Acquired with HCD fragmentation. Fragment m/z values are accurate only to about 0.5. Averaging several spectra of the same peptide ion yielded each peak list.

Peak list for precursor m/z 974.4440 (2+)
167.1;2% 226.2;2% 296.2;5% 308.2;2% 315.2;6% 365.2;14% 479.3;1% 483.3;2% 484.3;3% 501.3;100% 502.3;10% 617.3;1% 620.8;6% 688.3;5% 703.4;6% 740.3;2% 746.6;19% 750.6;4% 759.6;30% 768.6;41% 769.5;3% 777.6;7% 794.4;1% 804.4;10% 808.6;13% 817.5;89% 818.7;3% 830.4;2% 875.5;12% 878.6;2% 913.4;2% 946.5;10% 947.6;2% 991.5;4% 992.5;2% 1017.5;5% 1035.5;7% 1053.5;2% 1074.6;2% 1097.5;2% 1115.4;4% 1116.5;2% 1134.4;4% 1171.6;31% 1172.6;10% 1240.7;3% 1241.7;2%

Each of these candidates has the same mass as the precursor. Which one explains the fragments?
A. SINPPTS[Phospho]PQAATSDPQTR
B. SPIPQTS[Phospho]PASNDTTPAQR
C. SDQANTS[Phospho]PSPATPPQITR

(A)
Matched b and y fragment ions: 11 for A, 1 for B and 1 for C.

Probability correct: 98%
Peaks accounted for:
501.3,y(4)
703.4,y(6) +SD
804.4,y(7) +T
875.5,y(8) +A
946.5,y(9) +A
1074.6,y(10) +Q
1171.6,y(11) +P
817.5,y(15)(2+)
315.2,b(3) +SIN
483.3,y(4)-H2O
484.3,y(4)-NH3
1240.7,y(12)-H3PO4
620.8,y(12)-H3PO4(2+)
768.6,y(15)-H3PO4(2+)
808.6,y(15)-H2O(2+)
502.3,y(4) isotope
947.6,y(9) isotope
1172.6,y(11) isotope
1241.7,y(12)-H3PO4 isotope